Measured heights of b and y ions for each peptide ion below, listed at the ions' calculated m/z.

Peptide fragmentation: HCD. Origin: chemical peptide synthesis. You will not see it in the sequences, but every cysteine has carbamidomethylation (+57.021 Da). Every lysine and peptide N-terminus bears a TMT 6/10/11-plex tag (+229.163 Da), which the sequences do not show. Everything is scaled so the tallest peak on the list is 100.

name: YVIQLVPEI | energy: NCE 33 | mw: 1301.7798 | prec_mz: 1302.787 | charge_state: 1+
# m/z	I	Annotation
358.197	6	y3
393.234	19	b1
492.302	37	b2
605.386	33	b3
733.445	89	b4
846.529	100	b5
945.597	57	b6
1171.692	2	b8

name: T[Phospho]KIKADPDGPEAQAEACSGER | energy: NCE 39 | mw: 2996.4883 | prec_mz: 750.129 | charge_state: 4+
# m/z	I	Annotation
175.119	56	y1
361.183	12	y3
411.184	6	b1
413.600	5	b4³⁺
448.215	29	y4
475.621	100	b6³⁺
546.314	39	b8³⁺
597.672	7	b10³⁺
608.246	46	y5
619.896	5	b4²⁺
640.686	19	b11³⁺
655.414	7	b5²⁺
679.283	82	y6
681.291	7	y13²⁺
707.052	6	b13³⁺
712.928	32	b6²⁺
808.325	55	y7
818.968	6	b8²⁺
879.362	87	y8
880.363	37	y17²⁺
1007.421	27	y9
1078.458	22	y10
1361.575	12	y13
1573.655	11	y15

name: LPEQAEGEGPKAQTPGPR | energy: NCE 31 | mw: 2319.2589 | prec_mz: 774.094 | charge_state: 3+
# m/z	I	Annotation
175.119	3	y1
272.172	1	y2
343.254	96	b1
426.246	13	y4
440.307	1	b2
527.294	4	y5
569.350	8	b3
590.854	10	y9²⁺
619.364	50	y10²⁺
655.352	3	y6
683.886	3	y11²⁺
697.408	4	b4
712.396	28	y12²⁺
726.389	5	y7
768.445	24	b5
776.918	4	y13²⁺
797.946	4	b11²⁺
812.436	6	y14²⁺
833.464	3	b12²⁺
876.466	9	y15²⁺
897.488	14	b6
940.987	3	y16²⁺
948.017	12	b14²⁺
954.509	2	b7
989.513	100	y17²⁺
1025.054	3	b16²⁺
1073.581	4	b17²⁺
1140.573	2	b9
1180.700	1	y9
1237.721	3	y10
1423.786	2	y12
1552.828	1	y13

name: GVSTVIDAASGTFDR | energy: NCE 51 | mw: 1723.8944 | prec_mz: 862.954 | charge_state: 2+
# m/z	I	Annotation
175.119	100	y1
287.192	95	b1
290.146	8	y2
386.260	42	b2
437.214	6	y3
473.292	50	b3
538.262	1	y4
574.340	68	b4
595.283	4	y5
673.408	37	b5
682.315	2	y6
753.353	1	y7
786.492	4	b6
824.390	11	y8
901.519	17	b7
972.556	1	b8

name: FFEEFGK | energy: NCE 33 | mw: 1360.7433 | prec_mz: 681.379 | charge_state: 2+
# m/z	I	Annotation
376.276	23	y1
377.239	100	b1
433.297	52	y2
524.307	39	b2
580.366	66	y3
653.350	55	b3
709.408	56	y4
782.392	53	b4
838.451	41	y5
929.461	17	b5
985.519	66	y6